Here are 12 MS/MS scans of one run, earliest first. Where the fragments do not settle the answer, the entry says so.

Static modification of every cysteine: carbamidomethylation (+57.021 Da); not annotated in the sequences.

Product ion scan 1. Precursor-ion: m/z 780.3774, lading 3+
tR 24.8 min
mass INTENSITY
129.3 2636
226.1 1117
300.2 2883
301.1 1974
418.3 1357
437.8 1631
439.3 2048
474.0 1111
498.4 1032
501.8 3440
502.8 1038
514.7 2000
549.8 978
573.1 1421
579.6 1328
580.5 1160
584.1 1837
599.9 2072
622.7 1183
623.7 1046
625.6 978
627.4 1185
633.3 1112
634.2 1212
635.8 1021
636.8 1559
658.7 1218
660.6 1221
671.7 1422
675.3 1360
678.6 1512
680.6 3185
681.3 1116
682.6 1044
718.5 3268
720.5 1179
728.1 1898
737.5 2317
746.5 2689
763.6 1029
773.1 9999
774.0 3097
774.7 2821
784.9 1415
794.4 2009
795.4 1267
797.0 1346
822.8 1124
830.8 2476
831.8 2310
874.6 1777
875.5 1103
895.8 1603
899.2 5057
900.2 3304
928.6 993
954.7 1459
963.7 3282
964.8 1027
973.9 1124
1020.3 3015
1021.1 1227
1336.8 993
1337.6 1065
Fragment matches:
- y4, 418.3
- y6, 675.3
- y7, 746.5
- y8, 874.6
- y9++, 501.8
- y14++, 773.1
- y15++, 830.8
- y16++, 899.2
- y16+++, 599.9
- y17++, 963.7
- y18++, 1020.3
- y18+++, 680.6
- y19+++, 718.5
- b3, 300.2
- b7, 794.4
- b12, 1336.8
- b14++, 797.0
- b7 iso1, 795.4
- y8 iso1, 875.5
Match: GEILEHDPMAQDKKAQEEGGR as its M+1 isotope, near certain
Precursor neutral mass: 2338.110 Da (M+1 peak); Residues whose order the peaks leave open: G1-E2, P8-D12, Q16-E17, E18-R21

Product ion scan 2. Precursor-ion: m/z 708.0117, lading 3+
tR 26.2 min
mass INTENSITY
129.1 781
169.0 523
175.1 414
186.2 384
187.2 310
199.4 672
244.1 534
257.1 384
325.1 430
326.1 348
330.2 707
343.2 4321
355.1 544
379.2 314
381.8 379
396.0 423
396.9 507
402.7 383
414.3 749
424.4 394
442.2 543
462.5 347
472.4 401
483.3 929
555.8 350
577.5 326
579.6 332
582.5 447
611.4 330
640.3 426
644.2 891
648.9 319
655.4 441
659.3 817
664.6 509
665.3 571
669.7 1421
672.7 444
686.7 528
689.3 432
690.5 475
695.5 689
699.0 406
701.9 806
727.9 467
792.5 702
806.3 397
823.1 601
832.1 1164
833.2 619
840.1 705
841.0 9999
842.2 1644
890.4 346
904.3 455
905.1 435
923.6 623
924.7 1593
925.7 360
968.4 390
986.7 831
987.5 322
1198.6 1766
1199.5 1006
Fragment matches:
- y1, 175.1
- y7, 659.3
- y11, 986.7
- y13, 1198.6
- y16++, 727.9
- y17++, 792.5
- y18++, 841.0
- y19++, 890.4
- b3, 343.2
- b4, 442.2
- b9, 924.7
- y18-H2O++, 832.1
- b9 iso1, 925.7
- y11 iso1, 987.5
- y13 iso1, 1199.5
Match: VDQVPEGAKPN[Deamidated]GAAQPAGSGDR, likely or VDQVPEGAKPNGAAQ[Deamidated]PAGSGDR, long shot
Too few site-determining ions to place the modification firmly.
Precursor neutral mass: 2121.013 Da

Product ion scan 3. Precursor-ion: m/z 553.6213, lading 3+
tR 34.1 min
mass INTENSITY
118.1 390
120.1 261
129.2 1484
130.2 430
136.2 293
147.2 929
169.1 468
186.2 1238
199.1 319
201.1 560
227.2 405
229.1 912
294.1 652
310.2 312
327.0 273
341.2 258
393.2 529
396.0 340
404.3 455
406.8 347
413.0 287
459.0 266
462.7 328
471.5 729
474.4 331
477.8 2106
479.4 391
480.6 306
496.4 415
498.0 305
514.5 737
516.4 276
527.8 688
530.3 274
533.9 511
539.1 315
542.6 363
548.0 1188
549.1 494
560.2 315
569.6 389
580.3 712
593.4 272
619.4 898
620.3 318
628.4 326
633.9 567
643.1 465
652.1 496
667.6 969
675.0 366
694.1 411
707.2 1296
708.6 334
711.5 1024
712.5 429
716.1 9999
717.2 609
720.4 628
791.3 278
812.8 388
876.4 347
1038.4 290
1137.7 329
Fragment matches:
- y1, 147.2
- y2, 294.1
- y3, 393.2
- y5, 619.4
- y6, 720.4
- y11++, 667.6
- y12++, 716.1
- y12+++, 477.8
- b2, 229.1
- b10, 1137.7
- b11++, 633.9
- y1-H2O, 129.2
- a2, 201.1
- y12-H2O++ or y12-NH3++, 707.2
- precursor-H2O+++, 548.0
- immonium F, 120.1
- y5 iso1, 620.3
Match: [Carbamyl]-GQPVRKDDTPEVFK, very likely
Precursor neutral mass: 1657.842 Da; Residues whose order the peaks leave open: G1-Q2, V4-D8

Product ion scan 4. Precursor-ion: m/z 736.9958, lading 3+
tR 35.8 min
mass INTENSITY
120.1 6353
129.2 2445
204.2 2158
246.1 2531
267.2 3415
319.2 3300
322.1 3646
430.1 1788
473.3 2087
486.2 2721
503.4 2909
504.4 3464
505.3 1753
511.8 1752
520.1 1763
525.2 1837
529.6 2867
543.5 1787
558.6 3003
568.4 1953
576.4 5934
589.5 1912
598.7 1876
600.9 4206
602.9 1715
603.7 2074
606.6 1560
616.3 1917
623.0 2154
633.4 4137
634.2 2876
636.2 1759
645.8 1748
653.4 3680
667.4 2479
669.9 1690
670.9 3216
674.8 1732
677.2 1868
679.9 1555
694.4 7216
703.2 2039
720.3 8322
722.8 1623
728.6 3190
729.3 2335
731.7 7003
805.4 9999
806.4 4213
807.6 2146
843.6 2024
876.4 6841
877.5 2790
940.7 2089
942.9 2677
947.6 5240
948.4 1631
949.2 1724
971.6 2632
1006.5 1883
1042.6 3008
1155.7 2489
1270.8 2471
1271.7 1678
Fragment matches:
- y5, 633.4
- y7, 805.4
- y8, 876.4
- y9, 947.6
- y17+++, 600.9
- b4, 525.2
- b8, 1006.5
- b12++, 667.4
- b13++, 703.2
- y5-NH3, 616.3
- b11-H2O++, 623.0
- a2, 267.2
- immonium F, 120.1
- y7 iso1, 806.4
- y8 iso1, 877.5
- y9 iso1, 948.4
Match: FFDDHKTN[Deamidated]GAQAAGDQGLCR, likely or FFDDHKTNGAQ[Deamidated]AAGDQGLCR, long shot
Too few site-determining ions to place the modification firmly.
Precursor neutral mass: 2207.966 Da

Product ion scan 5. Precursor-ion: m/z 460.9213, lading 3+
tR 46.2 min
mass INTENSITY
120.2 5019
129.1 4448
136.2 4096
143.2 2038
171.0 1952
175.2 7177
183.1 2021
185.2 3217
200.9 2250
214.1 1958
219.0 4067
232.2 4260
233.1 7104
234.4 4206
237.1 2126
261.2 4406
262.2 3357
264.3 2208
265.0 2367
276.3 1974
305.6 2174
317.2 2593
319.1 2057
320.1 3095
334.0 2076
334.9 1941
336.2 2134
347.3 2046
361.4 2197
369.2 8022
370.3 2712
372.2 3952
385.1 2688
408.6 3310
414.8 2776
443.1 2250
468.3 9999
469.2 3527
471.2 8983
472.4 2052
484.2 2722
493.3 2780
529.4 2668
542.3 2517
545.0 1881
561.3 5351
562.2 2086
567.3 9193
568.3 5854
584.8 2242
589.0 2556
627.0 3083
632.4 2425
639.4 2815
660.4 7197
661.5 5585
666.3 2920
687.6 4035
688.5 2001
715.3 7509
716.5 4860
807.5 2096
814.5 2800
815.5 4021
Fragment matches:
- y1, 175.2
- y2, 232.2
- y3, 369.2
- y3++, 185.2
- y4, 468.3
- y5, 567.3
- y6, 666.3
- y6++, 334.0
- b3, 372.2
- b4, 471.2
- b6, 715.3
- b7, 814.5
- y2-H2O, 214.1
- immonium F, 120.2
- y3 iso1, 370.3
- y4 iso1, 469.2
Match: [Carbamyl]-DGRVPFVVVHGR, toss-up
Precursor neutral mass: 1379.742 Da

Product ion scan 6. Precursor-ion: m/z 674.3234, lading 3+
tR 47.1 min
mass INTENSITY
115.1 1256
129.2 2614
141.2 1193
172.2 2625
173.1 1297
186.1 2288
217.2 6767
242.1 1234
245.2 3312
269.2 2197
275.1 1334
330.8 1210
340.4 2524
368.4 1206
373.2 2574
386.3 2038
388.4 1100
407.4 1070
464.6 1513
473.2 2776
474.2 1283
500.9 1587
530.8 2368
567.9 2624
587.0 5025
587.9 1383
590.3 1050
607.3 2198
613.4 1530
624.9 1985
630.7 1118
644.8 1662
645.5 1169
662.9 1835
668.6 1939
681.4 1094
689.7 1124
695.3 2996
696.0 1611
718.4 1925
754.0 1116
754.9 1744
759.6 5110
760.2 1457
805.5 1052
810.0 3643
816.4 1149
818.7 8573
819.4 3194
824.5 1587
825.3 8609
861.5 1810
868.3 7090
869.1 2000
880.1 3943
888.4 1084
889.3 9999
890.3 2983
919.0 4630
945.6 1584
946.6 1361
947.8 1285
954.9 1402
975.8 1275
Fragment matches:
- y7++, 388.4
- y9++, 473.2
- y10++, 530.8
- y12++, 644.8
- y13++, 695.3
- y14++, 759.6
- y15++, 825.3
- y16++, 889.3
- b2, 245.2
- b3, 373.2
- b12++, 681.4
- a2, 217.2
- y11++ or y16-H2O+++, 587.0
- y17++ or y9, 945.6
- precursor-H2O+++, 668.6
Match: MIQMQTN[Deamidated]LDVADNSGARR, very likely
Precursor neutral mass: 2019.948 Da; Residues whose order the peaks leave open: M1-I2, N7-L8, V10-A11, N13-R18

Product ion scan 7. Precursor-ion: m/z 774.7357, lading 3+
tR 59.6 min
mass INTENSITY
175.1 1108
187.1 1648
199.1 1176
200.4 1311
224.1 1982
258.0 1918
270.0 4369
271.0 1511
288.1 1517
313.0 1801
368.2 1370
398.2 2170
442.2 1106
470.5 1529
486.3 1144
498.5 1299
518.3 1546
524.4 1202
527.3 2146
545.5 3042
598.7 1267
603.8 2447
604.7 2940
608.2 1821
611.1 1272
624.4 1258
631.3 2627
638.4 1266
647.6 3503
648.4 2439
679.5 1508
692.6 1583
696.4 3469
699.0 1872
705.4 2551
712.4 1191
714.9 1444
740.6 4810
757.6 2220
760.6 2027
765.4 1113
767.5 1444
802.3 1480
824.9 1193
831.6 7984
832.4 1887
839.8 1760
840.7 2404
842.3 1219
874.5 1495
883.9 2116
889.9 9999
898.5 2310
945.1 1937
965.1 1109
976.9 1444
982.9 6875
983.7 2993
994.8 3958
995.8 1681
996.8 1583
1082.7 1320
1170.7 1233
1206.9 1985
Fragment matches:
- y1, 175.1
- y4, 486.3
- y6, 696.4
- y9, 994.8
- y11, 1206.9
- y12++, 647.6
- y13++, 705.4
- y14++, 740.6
- y17++, 889.9
- y19++, 982.9
- b6, 545.5
- b2-H2O, 199.1
- b5-H2O, 398.2
- b6-H2O, 527.3
- b3 or y2, 288.1
- y6-NH3 or y20+++, 679.5
- y9 iso1, 995.8
Match: ESAAGEVQAADSPN[Deamidated]GLKPLPTLR, very likely
Precursor neutral mass: 2321.185 Da; Residues whose order the peaks leave open: E1-A4, G5-E6, V7-A9, P13-N14, G15-K17, P18-L19, P20-L22

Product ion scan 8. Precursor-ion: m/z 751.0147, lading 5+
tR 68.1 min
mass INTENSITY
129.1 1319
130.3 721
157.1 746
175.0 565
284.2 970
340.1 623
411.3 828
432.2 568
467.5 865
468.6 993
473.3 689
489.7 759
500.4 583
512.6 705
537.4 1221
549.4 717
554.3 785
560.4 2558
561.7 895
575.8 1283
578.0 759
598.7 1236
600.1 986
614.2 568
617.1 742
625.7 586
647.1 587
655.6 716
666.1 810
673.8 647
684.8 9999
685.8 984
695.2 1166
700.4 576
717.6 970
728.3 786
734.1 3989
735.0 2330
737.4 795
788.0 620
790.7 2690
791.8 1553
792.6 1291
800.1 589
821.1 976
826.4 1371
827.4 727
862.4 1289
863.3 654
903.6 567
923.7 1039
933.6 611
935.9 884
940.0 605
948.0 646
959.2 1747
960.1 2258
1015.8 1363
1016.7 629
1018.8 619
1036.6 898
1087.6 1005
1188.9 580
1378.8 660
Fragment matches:
- y4, 432.2
- y11++, 598.7
- y13++, 684.8
- y14++, 734.1
- y15++, 790.7
- y16++, 826.4
- b8, 728.3
- b14, 1378.8
- b19++, 959.2
- b20++, 1015.8
- y1-H2O, 129.1
Match: AASGTKPN[Deamidated]ALQQPLKPSPELAAIVGDNPLPRGEVVSK, toss-up or AASGTKPNALQQPLKPSPELAAIVGDN[Deamidated]PLPRGEVVSK, long shot
Too few site-determining ions to place the modification firmly.
Precursor neutral mass: 3750.037 Da

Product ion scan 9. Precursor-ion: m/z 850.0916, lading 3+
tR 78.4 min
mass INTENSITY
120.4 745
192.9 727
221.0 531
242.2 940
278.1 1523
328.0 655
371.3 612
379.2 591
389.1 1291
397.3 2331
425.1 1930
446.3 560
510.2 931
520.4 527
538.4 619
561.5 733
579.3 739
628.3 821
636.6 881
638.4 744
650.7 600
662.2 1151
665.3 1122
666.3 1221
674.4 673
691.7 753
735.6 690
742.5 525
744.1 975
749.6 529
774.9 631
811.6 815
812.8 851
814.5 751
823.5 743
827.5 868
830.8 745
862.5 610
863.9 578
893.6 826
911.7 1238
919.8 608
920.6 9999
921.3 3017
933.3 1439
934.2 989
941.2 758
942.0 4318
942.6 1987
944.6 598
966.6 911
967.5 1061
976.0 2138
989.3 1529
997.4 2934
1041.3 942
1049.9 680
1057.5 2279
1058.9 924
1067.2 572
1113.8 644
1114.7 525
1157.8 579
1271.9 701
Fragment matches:
- y6, 674.4
- y9, 1057.5
- y11++, 636.6
- y16++, 893.6
- y17++, 942.0
- b2, 221.0
- b3, 278.1
- b4, 425.1
- b5, 538.4
- b6, 666.3
- a5, 510.2
- y7 or b15-NH3++, 811.6
Match: GYGFIQPDNGGK[Carbamyl]DVFVHISAVER, likely
Precursor neutral mass: 2547.253 Da

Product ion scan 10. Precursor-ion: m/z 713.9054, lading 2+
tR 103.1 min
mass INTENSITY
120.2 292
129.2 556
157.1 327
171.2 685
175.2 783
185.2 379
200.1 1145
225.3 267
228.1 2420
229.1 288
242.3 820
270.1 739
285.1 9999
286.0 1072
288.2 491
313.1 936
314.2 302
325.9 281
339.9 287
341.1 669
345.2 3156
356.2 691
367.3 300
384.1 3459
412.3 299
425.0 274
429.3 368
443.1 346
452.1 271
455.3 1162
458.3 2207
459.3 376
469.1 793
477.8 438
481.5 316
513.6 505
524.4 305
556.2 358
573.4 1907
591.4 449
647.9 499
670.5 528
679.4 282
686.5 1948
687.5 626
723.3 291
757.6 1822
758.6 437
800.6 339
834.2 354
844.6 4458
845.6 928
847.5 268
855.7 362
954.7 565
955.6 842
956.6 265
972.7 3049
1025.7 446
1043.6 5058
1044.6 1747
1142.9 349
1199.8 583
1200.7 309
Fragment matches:
- y1, 175.2
- y2, 288.2
- y3, 345.2
- y4, 458.3
- y5, 573.4
- y6, 686.5
- y7, 757.6
- y8, 844.6
- y9, 972.7
- y10, 1043.6
- y11, 1142.9
- y12, 1199.8
- b2, 228.1
- b3, 285.1
- b4, 384.1
- b5, 455.3
- b7, 670.5
- y1-H2O, 157.1
- y9-H2O, 954.7
- y9-NH3, 955.6
- y10-H2O, 1025.7
- b8-H2O, 723.3
- a2, 200.1
- a4, 356.2
- y4 iso1, 459.3
- y6 iso1, 687.5
- y7 iso1, 758.6
- y8 iso1, 845.6
- y9-NH3 iso1, 956.6
- y10 iso1, 1044.6
- y12 iso1, 1200.7
Match: [Carbamyl]-AIGVAQSALDIGLR, very likely
Precursor neutral mass: 1425.796 Da; Residues whose order the peaks leave open: A1-I2

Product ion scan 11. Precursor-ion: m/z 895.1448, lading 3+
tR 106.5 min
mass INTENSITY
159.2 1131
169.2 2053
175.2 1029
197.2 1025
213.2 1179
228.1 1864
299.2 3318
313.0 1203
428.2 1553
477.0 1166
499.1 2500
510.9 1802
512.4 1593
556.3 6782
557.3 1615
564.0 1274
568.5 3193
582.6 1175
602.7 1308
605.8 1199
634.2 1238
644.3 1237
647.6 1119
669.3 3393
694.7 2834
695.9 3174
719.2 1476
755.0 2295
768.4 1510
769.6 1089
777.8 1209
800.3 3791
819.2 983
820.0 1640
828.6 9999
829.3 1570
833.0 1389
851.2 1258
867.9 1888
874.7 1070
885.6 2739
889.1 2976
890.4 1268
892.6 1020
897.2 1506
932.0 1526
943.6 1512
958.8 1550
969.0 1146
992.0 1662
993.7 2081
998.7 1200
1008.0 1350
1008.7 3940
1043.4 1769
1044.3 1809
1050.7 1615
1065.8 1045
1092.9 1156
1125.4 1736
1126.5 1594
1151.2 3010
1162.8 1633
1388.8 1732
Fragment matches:
- y6, 719.2
- y11, 1162.8
- y14++, 694.7
- y16++, 800.3
- y17++, 828.6
- y19++, 958.8
- y20++, 1008.0
- y22++, 1092.9
- b2, 228.1
- b3, 299.2
- b4, 428.2
- b5, 499.1
- b6, 556.3
- b7, 669.3
- b8, 768.4
- y8-NH3, 890.4
- b6 iso1, 557.3
Match: [Carbamyl]-ALAEAGIVFIGPNPGAIAAMGDKIESK, toss-up
Precursor neutral mass: 2682.413 Da

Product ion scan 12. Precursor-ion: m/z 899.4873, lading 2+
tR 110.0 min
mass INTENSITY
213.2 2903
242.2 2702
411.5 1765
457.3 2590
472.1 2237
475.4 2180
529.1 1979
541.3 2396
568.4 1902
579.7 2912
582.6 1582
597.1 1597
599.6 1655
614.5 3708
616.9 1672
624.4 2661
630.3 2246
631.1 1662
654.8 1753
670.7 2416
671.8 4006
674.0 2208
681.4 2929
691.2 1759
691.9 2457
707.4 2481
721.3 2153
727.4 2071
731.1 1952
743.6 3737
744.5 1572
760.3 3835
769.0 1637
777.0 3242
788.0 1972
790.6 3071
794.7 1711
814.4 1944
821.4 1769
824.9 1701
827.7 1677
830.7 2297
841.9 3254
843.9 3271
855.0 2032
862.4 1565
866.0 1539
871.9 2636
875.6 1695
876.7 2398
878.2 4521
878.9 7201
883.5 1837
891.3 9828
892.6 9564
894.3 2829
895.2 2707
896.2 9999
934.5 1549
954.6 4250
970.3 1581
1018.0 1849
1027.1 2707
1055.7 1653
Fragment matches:
- y4, 457.3
- y8, 954.6
- y9, 1055.7
- b2, 242.2
- b4, 541.3
- b6, 743.6
- b5-H2O, 624.4
- b6 iso1, 744.5
Match: [Carbamyl]-VVIWTTTPWTLPANR, toss-up
Precursor neutral mass: 1796.960 Da

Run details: Organism(s): Methylorubrum extorquens PA1. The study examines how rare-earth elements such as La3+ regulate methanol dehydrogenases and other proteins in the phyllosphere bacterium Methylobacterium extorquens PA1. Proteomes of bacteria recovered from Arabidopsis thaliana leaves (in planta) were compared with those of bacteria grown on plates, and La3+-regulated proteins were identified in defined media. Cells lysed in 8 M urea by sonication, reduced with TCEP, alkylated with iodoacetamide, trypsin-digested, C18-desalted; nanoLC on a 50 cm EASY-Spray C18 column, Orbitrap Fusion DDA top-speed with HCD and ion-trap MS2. Sample conditions: strain: PA1; material: bacterial cells. Protein digestion was performed with trypsin. Precursors were fragmented using HCD; instrument: Orbitrap Fusion. Low-resolution MS/MS; allow 0.5 m/z on fragment masses.